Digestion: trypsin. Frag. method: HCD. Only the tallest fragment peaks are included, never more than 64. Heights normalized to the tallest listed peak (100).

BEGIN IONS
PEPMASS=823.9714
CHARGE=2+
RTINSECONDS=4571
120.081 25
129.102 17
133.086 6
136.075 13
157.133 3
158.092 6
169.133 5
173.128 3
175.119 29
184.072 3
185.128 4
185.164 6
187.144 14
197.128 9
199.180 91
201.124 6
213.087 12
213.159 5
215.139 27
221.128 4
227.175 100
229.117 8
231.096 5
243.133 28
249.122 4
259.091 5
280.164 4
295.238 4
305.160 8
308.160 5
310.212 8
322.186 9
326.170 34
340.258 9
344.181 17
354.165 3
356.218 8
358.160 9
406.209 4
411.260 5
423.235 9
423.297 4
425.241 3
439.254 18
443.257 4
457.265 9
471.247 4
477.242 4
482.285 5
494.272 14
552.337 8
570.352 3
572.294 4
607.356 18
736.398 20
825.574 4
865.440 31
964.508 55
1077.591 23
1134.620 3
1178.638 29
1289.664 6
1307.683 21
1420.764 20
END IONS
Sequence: ILLETIVEEIATFR (firm)
Error: -0.5 ppm | Explained intensity: 86% | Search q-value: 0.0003 | Order not fixed by the main ion series: none
Peaks accounted for:
175.12  y1
322.19  y2
423.24  y3
494.27  y4
607.36  y5
736.40  y6
865.44  y7
964.51  y8
1077.59  y9
1178.64  y10
1307.68  y11
1420.76  y12
227.18  b2
340.26  b3
570.35  b5
158.09  y1-17
305.16  y2-17
406.21  y3-17
477.24  y4-17
1289.66  y11-18
552.34  b5-18
199.18  a2
157.13  internal IA-28
185.13  internal IA
185.16  internal IV-28
187.14  internal TI-28
197.13  internal TI-18
201.12  internal VE-28
213.09  internal ET-18
213.16  internal IV
215.14  internal TI
221.13  internal TF-28
229.12  internal VE
231.10  internal ET
243.13  internal LE
249.12  internal TF
259.09  internal EE
326.17  internal LET-18
344.18  internal LET
356.22  internal LLE
358.16  internal VEE
457.27  internal LLET
471.25  internal IVEE
120.08  imm(F)